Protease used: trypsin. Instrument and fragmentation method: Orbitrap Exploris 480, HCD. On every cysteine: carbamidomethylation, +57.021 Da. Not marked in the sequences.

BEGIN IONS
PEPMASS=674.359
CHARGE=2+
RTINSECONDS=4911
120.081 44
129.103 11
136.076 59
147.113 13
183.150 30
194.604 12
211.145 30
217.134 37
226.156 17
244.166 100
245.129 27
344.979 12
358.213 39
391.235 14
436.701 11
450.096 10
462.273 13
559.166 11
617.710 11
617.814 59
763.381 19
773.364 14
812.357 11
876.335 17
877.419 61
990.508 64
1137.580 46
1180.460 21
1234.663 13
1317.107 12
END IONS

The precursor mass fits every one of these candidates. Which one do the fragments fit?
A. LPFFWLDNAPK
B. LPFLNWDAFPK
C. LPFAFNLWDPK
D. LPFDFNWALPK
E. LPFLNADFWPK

Option B, LPFLNWDAFPK. b and y ions that find a matching peak: 7 for A, 11 for B, 7 for C, 7 for D and 9 for E.

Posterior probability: 99%
Labelled peaks:
| m/z | ion |
|---|---|
| 147.113 | y1 |
| 244.166 | y2 |
| 391.235 | y3 |
| 462.273 | y4 |
| 763.381 | y6 |
| 877.419 | y7 |
| 990.508 | y8 |
| 1137.580 | y9 |
| 617.814 | y10(2+) |
| 211.145 | b2 |
| 358.213 | b3 |
| 129.103 | y1-H2O |
| 226.156 | y2-H2O |
| 183.150 | a2 |
| 217.134 | int. PF-CO |
| 245.129 | int. PF |
| 773.364 | int. PFLNWD |
| 120.081 | imm F |